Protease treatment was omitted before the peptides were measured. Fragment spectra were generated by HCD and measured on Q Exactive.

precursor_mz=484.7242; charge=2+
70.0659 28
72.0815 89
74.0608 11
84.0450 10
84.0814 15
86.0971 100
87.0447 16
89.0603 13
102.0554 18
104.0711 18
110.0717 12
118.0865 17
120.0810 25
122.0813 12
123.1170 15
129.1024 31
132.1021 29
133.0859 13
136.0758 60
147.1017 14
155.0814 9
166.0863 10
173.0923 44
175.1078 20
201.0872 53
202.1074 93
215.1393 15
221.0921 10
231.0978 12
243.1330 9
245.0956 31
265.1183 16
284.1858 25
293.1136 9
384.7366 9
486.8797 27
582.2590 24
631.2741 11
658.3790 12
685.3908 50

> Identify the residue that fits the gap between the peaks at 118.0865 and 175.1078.
The interval measures 57.0213 and matches glycine (G), residue mass 57.0215.

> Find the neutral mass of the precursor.
First m/z − 1.00728, then × 2: 967.434 Da.

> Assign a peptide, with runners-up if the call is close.
AEVSPM[Oxidation]YGV (99%)

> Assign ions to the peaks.
118.0865 -> y1, 175.1078 -> y2, 582.2590 -> y5, 201.0872 -> b2, 631.2741 -> b6, 173.0923 -> a2, 70.0659 -> P immonium, 72.0815 -> V immonium, 84.0450 -> E-H2O immonium, 102.0554 -> E immonium, 136.0758 -> Y immonium

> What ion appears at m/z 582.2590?
Assignment for m/z 582.2590: y5, i.e. the last 5 residues (PMYGV), charge 1+.

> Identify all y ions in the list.
y1, y2 and y5.